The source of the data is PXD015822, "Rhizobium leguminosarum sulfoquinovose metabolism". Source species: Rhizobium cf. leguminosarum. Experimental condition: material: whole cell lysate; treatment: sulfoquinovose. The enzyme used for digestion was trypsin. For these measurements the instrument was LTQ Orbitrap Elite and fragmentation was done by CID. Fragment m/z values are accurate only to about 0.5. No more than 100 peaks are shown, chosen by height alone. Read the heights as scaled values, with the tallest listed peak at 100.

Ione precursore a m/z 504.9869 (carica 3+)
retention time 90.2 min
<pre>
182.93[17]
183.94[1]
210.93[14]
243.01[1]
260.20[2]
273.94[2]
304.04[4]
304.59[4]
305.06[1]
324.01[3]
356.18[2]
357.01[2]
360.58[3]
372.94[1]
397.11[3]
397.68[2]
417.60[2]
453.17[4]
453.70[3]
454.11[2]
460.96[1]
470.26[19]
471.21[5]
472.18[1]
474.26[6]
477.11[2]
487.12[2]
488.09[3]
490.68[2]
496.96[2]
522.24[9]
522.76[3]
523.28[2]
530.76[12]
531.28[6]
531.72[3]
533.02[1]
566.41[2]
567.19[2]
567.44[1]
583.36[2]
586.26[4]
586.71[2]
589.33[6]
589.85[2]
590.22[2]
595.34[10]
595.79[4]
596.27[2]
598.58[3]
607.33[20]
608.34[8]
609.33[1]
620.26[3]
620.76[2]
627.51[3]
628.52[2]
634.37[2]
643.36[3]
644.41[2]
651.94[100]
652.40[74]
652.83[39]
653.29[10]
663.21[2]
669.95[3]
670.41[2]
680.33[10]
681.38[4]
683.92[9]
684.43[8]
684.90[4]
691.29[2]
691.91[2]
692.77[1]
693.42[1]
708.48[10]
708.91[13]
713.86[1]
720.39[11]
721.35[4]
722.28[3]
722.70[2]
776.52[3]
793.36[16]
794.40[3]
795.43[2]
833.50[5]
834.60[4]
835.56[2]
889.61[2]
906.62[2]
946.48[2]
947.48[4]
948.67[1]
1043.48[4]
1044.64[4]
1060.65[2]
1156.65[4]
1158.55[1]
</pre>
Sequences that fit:
#1 PILEINLLHPLIK (prob. 99%)
Modified residues: none; Molecular formula: C73H125N17O17; Theoretical neutral mass: 1511.9439 Da; Error: -3.3 ppm; Explained intensity: 47%; Cleavages seen: 11 of 12; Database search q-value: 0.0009; Protein: Chaperone protein HtpG (htpG, A0A7Y2R8K5); Location: 566-578; Observed mass: 1511.939 Da; Stretches of unproven order: P10-L11
Annotated peaks:
651.94 → y11^2+
607.33 → y5
470.26 → y4
793.36 → b7
708.91 → y12^2+
530.76 → y9^2+
720.39 → y6
595.34 → y10^2+
680.33 → b6
683.92 → b12^2+
522.24 → b9^2+
608.34 → y5 iso1
589.33 → y5-H2O
474.26 → y8^2+
833.50 → y7
471.21 → y4 iso1
681.38 → b6 iso1
453.17 → b4
721.35 → y6 iso1
947.48 → y8
1043.48 → b9
453.70 → b8^2+
794.40 → b7 iso1
627.51 → b11^2+
948.67 → y8 iso1